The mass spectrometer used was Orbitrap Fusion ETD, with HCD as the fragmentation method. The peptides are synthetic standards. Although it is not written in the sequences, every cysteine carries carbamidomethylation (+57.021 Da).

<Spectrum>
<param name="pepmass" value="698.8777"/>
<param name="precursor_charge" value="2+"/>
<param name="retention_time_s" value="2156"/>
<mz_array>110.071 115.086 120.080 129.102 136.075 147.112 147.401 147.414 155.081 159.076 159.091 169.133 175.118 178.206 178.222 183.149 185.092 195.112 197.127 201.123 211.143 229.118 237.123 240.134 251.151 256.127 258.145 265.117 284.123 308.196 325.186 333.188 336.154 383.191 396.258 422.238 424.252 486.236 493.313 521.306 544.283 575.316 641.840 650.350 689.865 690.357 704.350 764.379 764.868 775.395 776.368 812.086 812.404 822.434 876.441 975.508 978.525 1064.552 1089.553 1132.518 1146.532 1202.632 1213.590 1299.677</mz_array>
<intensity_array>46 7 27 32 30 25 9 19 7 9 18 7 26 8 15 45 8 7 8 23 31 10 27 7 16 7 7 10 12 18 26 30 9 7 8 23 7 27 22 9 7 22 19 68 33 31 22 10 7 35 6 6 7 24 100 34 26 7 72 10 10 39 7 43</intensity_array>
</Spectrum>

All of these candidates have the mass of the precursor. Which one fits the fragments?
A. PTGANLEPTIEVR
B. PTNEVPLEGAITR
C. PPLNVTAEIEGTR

PPLNVTAEIEGTR, choice C.

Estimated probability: 0.99
Ions assigned: 159.076 [int GT], 175.118 [y1], 183.149 [int PL-CO], 195.112 [b2], 201.123 [int VT], 211.143 [int PL], 308.196 [b3], 325.186 [int PLN], 333.188 [y3], 422.238 [b4], 424.252 [int PLNV], 493.313 [a5], 521.306 [b5], 575.316 [y5], 641.840 [y12-NH3++], 650.350 [y12++], 689.865 [precursor-H2O++], 690.357 [precursor-NH3++], 704.350 [y6], 775.395 [y7], 822.434 [b8], 876.441 [y8], 975.508 [y9], 1064.552 [b10], 1089.553 [y10], 1202.632 [y11], 1299.677 [y12]